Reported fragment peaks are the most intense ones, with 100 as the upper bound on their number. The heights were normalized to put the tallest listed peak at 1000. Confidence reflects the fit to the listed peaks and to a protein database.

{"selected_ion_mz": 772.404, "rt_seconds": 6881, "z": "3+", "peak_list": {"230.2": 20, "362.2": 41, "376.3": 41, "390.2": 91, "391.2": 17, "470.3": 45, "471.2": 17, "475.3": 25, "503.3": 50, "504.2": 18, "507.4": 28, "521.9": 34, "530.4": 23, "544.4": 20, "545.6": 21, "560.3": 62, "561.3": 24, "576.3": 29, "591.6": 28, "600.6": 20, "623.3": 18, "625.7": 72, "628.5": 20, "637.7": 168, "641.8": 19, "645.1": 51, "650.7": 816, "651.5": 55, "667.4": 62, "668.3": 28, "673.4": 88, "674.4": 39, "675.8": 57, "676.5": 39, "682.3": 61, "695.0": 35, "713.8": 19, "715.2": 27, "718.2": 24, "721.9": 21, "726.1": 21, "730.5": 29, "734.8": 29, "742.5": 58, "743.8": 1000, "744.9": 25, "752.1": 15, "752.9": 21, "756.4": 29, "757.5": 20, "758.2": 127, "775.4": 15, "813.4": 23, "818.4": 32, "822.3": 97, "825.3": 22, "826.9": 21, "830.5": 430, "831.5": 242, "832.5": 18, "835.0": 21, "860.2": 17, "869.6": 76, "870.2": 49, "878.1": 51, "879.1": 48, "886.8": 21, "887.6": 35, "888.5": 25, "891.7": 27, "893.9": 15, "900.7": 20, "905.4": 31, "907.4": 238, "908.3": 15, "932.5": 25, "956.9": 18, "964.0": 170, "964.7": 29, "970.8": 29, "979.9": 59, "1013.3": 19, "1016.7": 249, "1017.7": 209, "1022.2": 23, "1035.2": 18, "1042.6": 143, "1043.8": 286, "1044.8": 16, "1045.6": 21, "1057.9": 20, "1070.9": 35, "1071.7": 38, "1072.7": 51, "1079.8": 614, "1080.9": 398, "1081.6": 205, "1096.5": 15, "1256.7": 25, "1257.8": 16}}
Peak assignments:
m/z 376.3: y1 +K[TMT6plex]
m/z 507.4: y2 +M
m/z 667.4: y3 +C[Carbamidomethyl]
m/z 830.5: y4 +Y
m/z 1042.6: y6 +PD
m/z 650.7: y8^2 +TR
m/z 822.3: y11^2 +TIE
m/z 907.4: y13^2 +GI
m/z 964.0: y14^2 +I
m/z 390.2: b1 +[TMT6plex]-C[Carbamidomethyl]
m/z 503.3: b2 +I
m/z 560.3: b3 +G
m/z 673.4: b4 +I
m/z 887.6: b6 +TI
m/z 1016.7: b7 +E
m/z 637.7: b9^2 +TR
m/z 743.8: b11^2 +PD
m/z 362.2: a1
m/z 391.2: b1 iso1
m/z 504.2: b2 iso1
m/z 561.3: b3 iso1
m/z 668.3: y3 iso1
m/z 674.4: b4 iso1
m/z 831.5: y4 iso1
m/z 888.5: b6 iso1
Possible identities:
  [TMT6plex]-C[Carbamidomethyl]IGITIETRPDYC[Carbamidomethyl]MK[TMT6plex] (high, 99%)
Modifications: a TMT 6/10/11-plex tag on the N-terminus, carbamidomethylation on C1, carbamidomethylation on C13 and a TMT 6/10/11-plex tag on K15
Molecular formula: C94[13C]8H169N23[15N]2O29S3
Calculated mass: 2314.1889 Da
Explained intensity: 52%
Bond coverage: 11 of 14
Species: Homo sapiens
Neutral mass: 2314.190 Da
Residues whose order the peaks leave open: T5-I6, T8-R9, P10-D11

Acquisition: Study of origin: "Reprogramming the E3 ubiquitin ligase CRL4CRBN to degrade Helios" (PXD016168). The biological material was derived from Homo sapiens. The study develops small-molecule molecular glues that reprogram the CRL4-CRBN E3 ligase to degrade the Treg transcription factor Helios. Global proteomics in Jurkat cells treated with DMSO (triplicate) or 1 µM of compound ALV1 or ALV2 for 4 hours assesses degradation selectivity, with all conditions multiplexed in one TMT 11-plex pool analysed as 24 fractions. The sample: run type: fraction series; strain: Jurkat; material: cells; health: T-cell acute lymphoblastic leukemia cell line; time: 4 hours; tmt channels: vehicle (DMSO) x3, ALV1 1 µM, ALV2 1 µM; fraction: 11. Digestion was done with trypsin. Run on Orbitrap Fusion Lumos, fragmented with CID. MS2 resolution: low (0.5 m/z tolerance).